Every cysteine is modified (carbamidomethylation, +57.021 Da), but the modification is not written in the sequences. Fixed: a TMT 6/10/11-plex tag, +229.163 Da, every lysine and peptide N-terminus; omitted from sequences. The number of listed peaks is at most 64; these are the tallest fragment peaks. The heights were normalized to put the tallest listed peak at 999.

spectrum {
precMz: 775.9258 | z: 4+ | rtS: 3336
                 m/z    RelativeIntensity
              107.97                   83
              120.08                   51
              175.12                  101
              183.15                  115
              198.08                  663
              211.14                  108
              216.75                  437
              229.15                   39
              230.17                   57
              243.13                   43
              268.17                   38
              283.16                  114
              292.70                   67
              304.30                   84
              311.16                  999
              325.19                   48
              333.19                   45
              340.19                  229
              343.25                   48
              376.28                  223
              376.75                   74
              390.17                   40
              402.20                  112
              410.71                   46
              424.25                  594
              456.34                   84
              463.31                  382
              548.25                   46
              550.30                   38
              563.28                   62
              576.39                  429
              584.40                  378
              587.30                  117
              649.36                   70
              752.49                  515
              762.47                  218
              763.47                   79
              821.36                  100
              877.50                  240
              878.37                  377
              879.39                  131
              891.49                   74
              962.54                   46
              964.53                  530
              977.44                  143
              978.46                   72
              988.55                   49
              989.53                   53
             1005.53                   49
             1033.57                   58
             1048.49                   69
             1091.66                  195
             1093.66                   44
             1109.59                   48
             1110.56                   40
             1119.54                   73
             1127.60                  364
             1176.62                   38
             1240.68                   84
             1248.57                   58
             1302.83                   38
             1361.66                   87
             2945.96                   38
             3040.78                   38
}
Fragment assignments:
175.12  y1+
333.19  y3+
563.28  y5+
821.36  y7+
878.37  y8+
977.44  y9+
1048.49  y10+
1119.54  y11+
1248.57  y12+
1361.66  y13+
343.25  b1+
456.34  b2+
584.40  b3+
752.49  b5+
1091.66  b8+
268.17  internal PLG
325.19  internal PLGG
340.19  internal PLE
230.17  tag ion
Likeliest peptide: LLQPAPLEPLGGPGAVLEAAVGEETEGTR - 99%
Error: +2.8 ppm
Bonds covered: 15 of 28
Residues the ladder does not order: P4-A5, P6-E8, P9-V16, T25-E26, G27-T28

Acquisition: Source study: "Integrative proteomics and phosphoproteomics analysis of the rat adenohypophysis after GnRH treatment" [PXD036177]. Origin (species): Rattus norvegicus. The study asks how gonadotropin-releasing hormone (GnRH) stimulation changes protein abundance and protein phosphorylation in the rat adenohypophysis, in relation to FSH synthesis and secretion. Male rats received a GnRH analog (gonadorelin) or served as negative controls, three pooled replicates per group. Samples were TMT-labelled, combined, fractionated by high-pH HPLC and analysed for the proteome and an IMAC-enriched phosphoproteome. Sample conditions: material: adenohypophysis; multiplexed conditions: negative control and GnRH (gonadorelin) treated. The peptides come from proteins digested with trypsin. Spectra from Q Exactive HF, fragmentation method HCD.